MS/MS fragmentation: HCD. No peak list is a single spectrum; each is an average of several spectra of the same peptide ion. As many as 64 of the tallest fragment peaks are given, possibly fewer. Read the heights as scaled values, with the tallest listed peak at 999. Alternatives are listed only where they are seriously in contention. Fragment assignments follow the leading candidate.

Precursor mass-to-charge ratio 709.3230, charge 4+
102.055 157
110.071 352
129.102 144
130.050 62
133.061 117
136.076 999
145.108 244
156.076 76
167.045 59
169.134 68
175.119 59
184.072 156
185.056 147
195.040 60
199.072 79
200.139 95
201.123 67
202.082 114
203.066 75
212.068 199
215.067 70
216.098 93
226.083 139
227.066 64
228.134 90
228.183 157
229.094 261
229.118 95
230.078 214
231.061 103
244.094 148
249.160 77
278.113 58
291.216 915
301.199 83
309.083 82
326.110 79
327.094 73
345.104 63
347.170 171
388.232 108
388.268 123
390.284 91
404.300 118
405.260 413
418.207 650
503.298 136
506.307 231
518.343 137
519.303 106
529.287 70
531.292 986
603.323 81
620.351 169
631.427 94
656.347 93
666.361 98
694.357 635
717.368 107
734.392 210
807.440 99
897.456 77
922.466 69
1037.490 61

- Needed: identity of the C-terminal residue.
  Lysine, symbol K.

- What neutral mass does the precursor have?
  It comes to 2833.263 Da, via (m/z − 1.00728) × 4.

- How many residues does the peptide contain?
  22 amino acid residues.

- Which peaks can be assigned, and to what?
  m/z 102.055: imm E
m/z 136.076: imm Y
m/z 145.108: whole tag
m/z 184.072: internal SN-18
m/z 201.123: internal ID-28
m/z 202.082: internal SN
m/z 203.066: internal DD-28
m/z 216.098: internal NT
m/z 226.083: internal NE-18
m/z 229.094: internal NN
m/z 229.118: internal ID
m/z 230.078: internal DN
m/z 231.061: internal DD
m/z 244.094: internal NE
m/z 278.113: internal NY
m/z 291.216: y1
m/z 345.104: internal DDN
m/z 347.170: b2
m/z 388.232: y2-17
m/z 405.260: y2
m/z 418.207: b3
m/z 503.298: a4
m/z 506.307: y3
m/z 531.292: b4
m/z 603.323: y4-17
m/z 620.351: y4
m/z 666.361: a5
m/z 694.357: b5
m/z 717.368: y5-17
m/z 734.392: y5
m/z 807.440: b6
m/z 897.456: y6
m/z 922.466: b7
m/z 1037.490: b8

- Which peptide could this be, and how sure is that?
  (itraq4)-SDAIYIDDNESNNNNNYNNTNK(itraq4)
How sure: 99%
Other contenders: n/a

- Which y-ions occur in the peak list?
  y1, y2, y3, y4, y5 and y6.